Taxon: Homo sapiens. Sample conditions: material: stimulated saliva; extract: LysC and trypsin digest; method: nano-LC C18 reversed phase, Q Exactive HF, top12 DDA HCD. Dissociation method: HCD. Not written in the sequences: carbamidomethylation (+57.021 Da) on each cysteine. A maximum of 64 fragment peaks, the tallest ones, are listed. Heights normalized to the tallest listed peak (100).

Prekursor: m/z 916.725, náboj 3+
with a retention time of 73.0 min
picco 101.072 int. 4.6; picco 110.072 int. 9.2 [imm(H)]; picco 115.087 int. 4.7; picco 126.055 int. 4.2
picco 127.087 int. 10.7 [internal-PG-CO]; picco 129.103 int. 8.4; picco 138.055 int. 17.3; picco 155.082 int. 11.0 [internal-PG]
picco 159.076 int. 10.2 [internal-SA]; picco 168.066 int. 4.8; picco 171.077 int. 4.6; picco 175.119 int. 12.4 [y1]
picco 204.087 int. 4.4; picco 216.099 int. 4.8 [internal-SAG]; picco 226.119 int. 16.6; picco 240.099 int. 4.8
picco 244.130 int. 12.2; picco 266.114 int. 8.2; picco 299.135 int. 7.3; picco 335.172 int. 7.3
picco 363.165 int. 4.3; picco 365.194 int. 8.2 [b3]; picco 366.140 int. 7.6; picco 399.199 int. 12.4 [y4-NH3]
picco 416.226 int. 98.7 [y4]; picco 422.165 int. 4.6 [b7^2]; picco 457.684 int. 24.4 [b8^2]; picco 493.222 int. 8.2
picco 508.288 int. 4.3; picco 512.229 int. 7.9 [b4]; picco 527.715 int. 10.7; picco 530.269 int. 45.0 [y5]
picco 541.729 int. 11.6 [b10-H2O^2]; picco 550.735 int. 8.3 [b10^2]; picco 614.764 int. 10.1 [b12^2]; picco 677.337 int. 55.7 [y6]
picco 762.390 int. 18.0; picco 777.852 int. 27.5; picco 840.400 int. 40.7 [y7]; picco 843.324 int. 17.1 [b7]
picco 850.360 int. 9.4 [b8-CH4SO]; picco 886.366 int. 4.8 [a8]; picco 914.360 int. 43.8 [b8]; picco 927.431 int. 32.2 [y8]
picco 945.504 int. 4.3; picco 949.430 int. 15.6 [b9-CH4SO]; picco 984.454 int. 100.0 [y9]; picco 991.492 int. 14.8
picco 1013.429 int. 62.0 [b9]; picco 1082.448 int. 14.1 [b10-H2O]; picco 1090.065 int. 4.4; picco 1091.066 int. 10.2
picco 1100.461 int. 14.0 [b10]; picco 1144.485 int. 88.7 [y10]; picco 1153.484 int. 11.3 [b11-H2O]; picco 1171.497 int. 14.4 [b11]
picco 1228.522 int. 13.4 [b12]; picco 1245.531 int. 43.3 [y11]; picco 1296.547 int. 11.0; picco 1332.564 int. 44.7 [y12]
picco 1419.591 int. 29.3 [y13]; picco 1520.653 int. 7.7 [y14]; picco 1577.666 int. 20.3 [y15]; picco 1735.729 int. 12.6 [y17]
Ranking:
1) INHM[+15.9949]CGNAVSAGTSSTCGSYFNPGSR	99%
PTMs: oxidation on M4; Chemical formula: C110H170N36O41S3; Share of listed intensity explained: 81%; Cleavages seen: 19 of 25; Order taken from the database: I1-H3, C5-N7, P23-S25